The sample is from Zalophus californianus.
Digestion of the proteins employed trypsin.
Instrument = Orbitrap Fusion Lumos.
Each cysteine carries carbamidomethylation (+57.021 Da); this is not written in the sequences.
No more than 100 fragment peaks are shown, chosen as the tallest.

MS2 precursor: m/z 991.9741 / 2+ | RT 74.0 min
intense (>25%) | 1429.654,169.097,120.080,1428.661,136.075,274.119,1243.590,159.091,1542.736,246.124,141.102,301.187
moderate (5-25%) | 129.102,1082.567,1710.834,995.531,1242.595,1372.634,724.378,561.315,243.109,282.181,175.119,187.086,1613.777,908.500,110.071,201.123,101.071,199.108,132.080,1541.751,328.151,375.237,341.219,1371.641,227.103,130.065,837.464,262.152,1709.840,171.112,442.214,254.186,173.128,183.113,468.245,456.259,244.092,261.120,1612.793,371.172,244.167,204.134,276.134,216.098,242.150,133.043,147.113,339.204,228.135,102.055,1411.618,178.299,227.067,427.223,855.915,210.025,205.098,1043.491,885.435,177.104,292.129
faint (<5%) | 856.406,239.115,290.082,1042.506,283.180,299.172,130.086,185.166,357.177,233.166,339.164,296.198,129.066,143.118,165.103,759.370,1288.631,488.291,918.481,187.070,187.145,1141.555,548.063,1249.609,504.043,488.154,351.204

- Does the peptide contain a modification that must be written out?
  No modification to report.

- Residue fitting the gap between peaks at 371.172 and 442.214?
  Here the gap is 71.042, a match for alanine (A) with its residue mass of 71.037.

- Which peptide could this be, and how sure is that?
  SWPAIGECSSALYWLSR (secure)

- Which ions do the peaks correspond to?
  1428.661 y12 | 136.075 immonium Y | 274.119 b2 | 159.091 immonium W | 246.124 a2 | 1082.567 y9 | 995.531 y8 | 1242.595 y10 | 724.378 y5 | 561.315 y4 | 282.181 internal PAI | 175.119 y1 | 908.500 y7 | 1541.751 y13 | 375.237 y3 | 1371.641 y11 | 837.464 y6 | 262.152 y2 | 1709.840 y15 | 442.214 b4 | 468.245 internal PAIGE | 1612.793 y14 | 371.172 b3 | 242.150 internal AIG | 133.043 immonium C(cam) | 339.204 internal PAIG | 102.055 immonium E

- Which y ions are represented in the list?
  y1, y2, y3, y4, y5, y6, y7, y8, y9, y10, y11, y12, y13, y14 and y15.

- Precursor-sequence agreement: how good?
  The calculated m/z equals 991.9751; accordingly, the error equals -1.0 ppm.

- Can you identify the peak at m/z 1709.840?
  The ion y15 gives the peak at m/z 1709.840; it corresponds to the last 15 residues (PAIGECSSALYWLSR), charge 1+.

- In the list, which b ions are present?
  b2, b3 and b4.